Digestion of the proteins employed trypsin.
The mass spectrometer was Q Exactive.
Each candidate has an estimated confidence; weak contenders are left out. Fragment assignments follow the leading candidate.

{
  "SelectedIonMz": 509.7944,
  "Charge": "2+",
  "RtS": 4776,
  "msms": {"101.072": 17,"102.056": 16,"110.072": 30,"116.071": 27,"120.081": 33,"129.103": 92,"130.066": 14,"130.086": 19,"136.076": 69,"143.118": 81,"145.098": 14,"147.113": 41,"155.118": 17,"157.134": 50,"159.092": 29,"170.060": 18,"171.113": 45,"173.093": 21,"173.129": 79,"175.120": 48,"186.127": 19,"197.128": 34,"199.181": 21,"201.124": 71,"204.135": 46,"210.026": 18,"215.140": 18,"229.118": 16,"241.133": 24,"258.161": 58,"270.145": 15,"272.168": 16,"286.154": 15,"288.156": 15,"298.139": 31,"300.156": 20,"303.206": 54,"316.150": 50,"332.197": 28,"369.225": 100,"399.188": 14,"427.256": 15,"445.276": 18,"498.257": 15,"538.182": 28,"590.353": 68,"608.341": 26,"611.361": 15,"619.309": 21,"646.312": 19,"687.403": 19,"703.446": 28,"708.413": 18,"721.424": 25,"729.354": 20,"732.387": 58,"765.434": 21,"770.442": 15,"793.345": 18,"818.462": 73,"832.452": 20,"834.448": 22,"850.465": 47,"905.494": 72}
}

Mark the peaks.
147.113 is y(1), 204.135 is y(2), 303.206 is y(3), 590.353 is y(6), 703.446 is y(7), 818.462 is y(8), 905.494 is y(9), 201.124 is b(2), 316.150 is b(3), 129.103 is y(1)-H2O, 130.086 is y(1)-NH3, 298.139 is b(3)-H2O, 498.257 is b(5)-H2O, 173.129 is a(2), 288.156 is a(3)

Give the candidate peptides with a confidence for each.
1. LSDISTVVGK - 99%
Probable second peptide in the scan: AVEIYIQGK (2+, m/z 510.79): 171.113 is b(2), 300.156 is b(3), 445.276 is y(4), 608.341 is y(5), 721.424 is y(6), 850.465 is y(7)